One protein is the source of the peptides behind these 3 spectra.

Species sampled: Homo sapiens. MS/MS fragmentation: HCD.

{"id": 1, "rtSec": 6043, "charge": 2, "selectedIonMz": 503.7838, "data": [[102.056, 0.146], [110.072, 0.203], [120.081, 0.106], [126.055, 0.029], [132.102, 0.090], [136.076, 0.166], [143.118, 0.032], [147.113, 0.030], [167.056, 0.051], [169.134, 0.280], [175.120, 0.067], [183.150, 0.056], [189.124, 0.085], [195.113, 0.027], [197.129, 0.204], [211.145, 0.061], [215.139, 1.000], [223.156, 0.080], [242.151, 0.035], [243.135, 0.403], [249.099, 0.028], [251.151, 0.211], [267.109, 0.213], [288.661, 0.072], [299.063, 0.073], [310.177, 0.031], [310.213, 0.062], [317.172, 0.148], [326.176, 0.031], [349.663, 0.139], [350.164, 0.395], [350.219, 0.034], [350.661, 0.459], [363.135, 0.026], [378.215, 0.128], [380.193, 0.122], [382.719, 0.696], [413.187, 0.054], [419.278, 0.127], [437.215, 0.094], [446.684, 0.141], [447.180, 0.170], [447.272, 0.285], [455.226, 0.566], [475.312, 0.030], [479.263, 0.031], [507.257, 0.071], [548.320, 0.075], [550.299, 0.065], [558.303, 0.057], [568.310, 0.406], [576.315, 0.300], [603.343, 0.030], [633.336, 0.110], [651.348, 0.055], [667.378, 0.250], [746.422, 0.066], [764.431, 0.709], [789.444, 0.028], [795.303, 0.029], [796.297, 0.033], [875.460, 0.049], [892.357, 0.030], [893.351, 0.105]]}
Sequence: LEPVLHEGL
Probability: 0.99
Explained peaks: a2 = 215.139; y7 = 764.431; y7²⁺ = 382.719; y4 = 455.226; y5 = 568.310; b2 = 243.135; PVLHE internal = 576.315; PVLH internal = 447.272; PV-CO internal = 169.134; y6 = 667.378; HE internal = 267.109; LH internal = 251.151; PV internal = 197.129; Imm-H = 110.072; Imm-E = 102.056; LHE internal = 380.193; PVLHEG internal = 633.336; y4-H2O = 437.215; y1 = 132.102; y2 = 189.124; LH-CO internal = 223.156; y7-H2O = 746.422; y5-H2O = 550.299; PVL internal = 310.213; b8 = 875.460; VLH internal = 350.219; VLHE internal = 479.263; HE-H2O internal = 249.099

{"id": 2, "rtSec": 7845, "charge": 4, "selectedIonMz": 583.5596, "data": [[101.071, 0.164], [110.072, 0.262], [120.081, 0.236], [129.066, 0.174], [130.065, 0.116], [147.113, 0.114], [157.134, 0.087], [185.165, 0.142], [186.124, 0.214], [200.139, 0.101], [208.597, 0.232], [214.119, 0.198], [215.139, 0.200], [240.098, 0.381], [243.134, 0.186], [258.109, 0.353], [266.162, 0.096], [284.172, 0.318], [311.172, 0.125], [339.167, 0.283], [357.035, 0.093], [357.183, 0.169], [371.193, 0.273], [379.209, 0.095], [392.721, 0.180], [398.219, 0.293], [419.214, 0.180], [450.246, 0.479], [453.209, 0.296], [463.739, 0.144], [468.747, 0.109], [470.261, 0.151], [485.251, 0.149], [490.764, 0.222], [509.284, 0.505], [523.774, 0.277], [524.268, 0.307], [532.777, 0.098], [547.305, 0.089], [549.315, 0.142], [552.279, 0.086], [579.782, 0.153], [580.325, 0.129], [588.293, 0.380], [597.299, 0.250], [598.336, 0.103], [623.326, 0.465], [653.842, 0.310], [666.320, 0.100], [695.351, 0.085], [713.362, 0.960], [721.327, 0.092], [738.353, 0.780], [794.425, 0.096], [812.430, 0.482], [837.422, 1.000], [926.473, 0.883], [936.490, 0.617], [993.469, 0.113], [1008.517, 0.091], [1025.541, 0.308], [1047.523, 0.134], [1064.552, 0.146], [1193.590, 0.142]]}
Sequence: FIHSLDVNVIQ(+0.98)QVVDNPQHK
Probability: 0.98
Explained peaks: y7 = 837.422; b6 = 713.362; b8 = 926.473; y6 = 738.353; y8 = 936.490; y4 = 509.284; b7 = 812.430; y5 = 623.326; y10-H2O²⁺ = 588.293; Q(+0.98)Q internal = 258.109; y2 = 284.172; y11²⁺ = 653.842; b9 = 1025.541; y9-NH3²⁺ = 524.268; HSLD internal = 453.209; b3 = 398.219; y9-H2O²⁺ = 523.774; IQ(+0.98)Q internal = 371.193; Imm-H = 110.072; y10²⁺ = 597.299; Imm-F = 120.081; VN-CO internal = 186.124; IQ(+0.98)-CO internal = 215.139; VN internal = 214.119; IQ(+0.98) internal = 243.134; y7²⁺ = 419.214; b6²⁺ = 357.183; Imm-Q = 101.071; VIQ(+0.98)Q internal = 470.261; b4 = 485.251; y9 = 1064.552; b8²⁺ = 463.739; y10 = 1193.590; y9-NH3 = 1047.523; b5-H2O = 580.325; y1 = 147.113; y8²⁺ = 468.747; b5 = 598.336; y9²⁺ = 532.777; y2-H2O = 266.162; b7-H2O = 794.425; y6-NH3 = 721.327; b9-NH3 = 1008.517; b6-H2O = 695.351

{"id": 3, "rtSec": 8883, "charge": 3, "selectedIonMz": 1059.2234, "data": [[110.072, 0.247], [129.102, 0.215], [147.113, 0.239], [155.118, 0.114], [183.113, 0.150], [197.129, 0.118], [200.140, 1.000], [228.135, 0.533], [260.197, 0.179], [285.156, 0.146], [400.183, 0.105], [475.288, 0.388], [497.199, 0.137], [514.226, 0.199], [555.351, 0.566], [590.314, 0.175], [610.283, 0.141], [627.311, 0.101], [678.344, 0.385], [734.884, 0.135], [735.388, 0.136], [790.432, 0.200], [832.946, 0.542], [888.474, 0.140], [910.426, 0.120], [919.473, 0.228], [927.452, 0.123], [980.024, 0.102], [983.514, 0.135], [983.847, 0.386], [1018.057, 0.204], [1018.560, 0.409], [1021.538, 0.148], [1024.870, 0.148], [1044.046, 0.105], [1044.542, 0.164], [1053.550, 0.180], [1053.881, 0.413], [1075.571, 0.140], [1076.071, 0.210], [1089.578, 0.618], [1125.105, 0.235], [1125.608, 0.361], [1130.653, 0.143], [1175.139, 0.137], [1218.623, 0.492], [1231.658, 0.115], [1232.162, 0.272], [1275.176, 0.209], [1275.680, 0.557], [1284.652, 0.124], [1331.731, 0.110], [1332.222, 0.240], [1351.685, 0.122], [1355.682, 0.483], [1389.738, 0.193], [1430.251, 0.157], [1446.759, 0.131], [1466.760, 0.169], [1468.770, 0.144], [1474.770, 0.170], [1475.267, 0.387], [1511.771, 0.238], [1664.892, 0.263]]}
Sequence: NLGNDLSNVVDKLEPVLHEGLETVDNTLK
Probability: 0.99
Explained peaks: a2 = 200.140; y10 = 1089.578; y23²⁺ 13C = 1275.680; y15²⁺ = 832.946; b2 = 228.135; y11 = 1218.623; y12 = 1355.682; p-NH3³⁺ 13C = 1053.881; y18²⁺ 13C = 1018.560; y4 = 475.288; y27²⁺ 13C = 1475.267; y27³⁺ 13C = 983.847; y12²⁺ = 678.344; y20²⁺ 13C = 1125.608; y22²⁺ 13C = 1232.162; y15 = 1664.892; Imm-H = 110.072; y24²⁺ 13C = 1332.222; y1 = 147.113; b14 = 1511.771; y20²⁺ = 1125.105; y8 = 919.473; y1-H2O = 129.102; y19²⁺ 13C = 1076.071; y23²⁺ = 1275.176; y18²⁺ = 1018.057; y7 = 790.432; b5 = 514.226; p-NH3³⁺ = 1053.550; y2 = 260.197; y5 = 590.314; y27²⁺ = 1474.770; b19²⁺ 13C = 1044.542; b3 = 285.156; y13 = 1468.770; b6-NH3 = 610.283; y19²⁺ = 1075.571; b5-NH3 = 497.199; y13²⁺ 13C = 735.388; y13²⁺ = 734.884; y27³⁺ = 983.514; b9 = 927.452; b9-NH3 = 910.426; PV internal = 197.129; y22²⁺ = 1231.658; y24²⁺ = 1331.731; LGND internal = 400.183; b19²⁺ = 1044.046; b6 = 627.311

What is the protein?
BPI fold-containing family A member 2 (BPIFA2, Q96DR5).

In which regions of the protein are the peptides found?
NLGNDLSNVVDKLEPVLHEGLETVDNTLK (24-52), LEPVLHEGL (36-44), FIHSLDVNVIQQVVDNPQHK (223-242).

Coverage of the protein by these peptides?
Coverage 20% (49/249 residues).